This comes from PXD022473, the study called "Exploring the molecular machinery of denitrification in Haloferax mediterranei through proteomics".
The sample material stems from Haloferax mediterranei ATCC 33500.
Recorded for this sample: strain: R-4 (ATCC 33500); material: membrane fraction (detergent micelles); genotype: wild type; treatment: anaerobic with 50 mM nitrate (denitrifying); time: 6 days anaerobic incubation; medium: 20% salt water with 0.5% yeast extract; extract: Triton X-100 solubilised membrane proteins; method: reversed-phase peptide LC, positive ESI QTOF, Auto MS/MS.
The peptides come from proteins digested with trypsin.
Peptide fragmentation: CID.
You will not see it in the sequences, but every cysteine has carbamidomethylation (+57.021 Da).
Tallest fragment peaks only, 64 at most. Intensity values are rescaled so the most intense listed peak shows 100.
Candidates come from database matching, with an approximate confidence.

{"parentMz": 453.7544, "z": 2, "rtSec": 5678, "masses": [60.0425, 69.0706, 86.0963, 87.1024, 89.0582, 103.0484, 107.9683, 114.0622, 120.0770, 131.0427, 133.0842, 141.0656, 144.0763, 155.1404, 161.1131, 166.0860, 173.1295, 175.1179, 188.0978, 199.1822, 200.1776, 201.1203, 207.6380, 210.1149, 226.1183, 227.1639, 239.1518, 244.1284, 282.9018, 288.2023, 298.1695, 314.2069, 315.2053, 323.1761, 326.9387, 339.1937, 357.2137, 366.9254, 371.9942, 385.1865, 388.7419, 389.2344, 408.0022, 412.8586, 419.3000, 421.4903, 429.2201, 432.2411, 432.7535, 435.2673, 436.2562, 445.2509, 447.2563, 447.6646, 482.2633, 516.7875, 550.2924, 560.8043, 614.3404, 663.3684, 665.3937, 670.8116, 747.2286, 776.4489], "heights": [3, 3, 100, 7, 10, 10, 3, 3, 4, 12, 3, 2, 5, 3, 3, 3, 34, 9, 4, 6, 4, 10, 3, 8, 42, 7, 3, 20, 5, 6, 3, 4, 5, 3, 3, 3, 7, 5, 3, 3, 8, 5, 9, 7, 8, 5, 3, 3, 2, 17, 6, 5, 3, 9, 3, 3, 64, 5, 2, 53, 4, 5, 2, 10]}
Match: [Carbamyl]-SLIDFIR
ID confidence: 90%
Molecular formula: C41H67N11O12; Explained intensity: 49%; Protein match: Uncharacterized protein (HFX_1951, I3R5Y7); Protein's organism: Haloferax mediterranei; Residues whose order the peaks leave open: none
Annotation:
86.0963  immonium L/I
103.0484  a_1
131.0427  b_1
175.1179  y_1
226.1183  b_2-H2O
244.1284  b_2
288.2023  y_2
357.2137  b_3
388.7419  y_6++
435.2673  y_3
445.2509  p-NH3++
550.2924  y_4